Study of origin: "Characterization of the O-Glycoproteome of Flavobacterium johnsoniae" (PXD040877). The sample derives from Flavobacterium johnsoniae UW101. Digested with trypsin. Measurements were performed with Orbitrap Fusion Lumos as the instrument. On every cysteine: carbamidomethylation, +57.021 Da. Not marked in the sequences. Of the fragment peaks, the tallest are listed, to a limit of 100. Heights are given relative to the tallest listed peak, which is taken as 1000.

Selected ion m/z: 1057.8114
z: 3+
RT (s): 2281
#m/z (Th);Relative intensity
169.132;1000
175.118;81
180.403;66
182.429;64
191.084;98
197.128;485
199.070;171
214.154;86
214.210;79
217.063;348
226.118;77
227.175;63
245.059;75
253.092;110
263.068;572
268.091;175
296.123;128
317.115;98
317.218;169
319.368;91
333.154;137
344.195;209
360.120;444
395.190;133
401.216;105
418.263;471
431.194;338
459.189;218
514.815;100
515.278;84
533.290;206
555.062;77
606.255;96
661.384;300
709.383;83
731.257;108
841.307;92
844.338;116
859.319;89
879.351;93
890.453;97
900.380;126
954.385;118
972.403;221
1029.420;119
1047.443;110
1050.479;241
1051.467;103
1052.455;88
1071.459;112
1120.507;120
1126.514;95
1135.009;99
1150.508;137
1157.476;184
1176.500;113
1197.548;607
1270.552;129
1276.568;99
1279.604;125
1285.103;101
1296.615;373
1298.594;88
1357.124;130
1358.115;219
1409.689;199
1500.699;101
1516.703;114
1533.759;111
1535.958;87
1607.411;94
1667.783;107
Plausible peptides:
1) M[Oxidation]DPVFGQLSFDDHEQIVFCNDKDTGLK, probability 0.99
Precursor error: -6.3 ppm
Matched intensity: 46%
Bonds covered: 13 of 26
Source protein: Leucine dehydrogenase (Fjoh_2201, A5FHT8)
Order taken from the database: M1-D2, G6-Q15, N20-D21, G25-K27
Fragment ions:
b2-CH4SO 199.070
b2-H2O 245.059
b2 263.068
b3-CH4SO 296.123
y3 317.218
FGQ internal 333.154
PVF internal 344.195
b3 360.120
b4-CH4SO 395.190
PVFG internal 401.216
y4 418.263
a4 431.194
b4 459.189
y5-H2O 515.278
y5 533.290
b5 606.255
y6 661.384
y8 890.453
y9 1050.479
b10-H2O 1120.507
y10 1197.548
y11 1296.615
y23++ 1357.124
y12 1409.689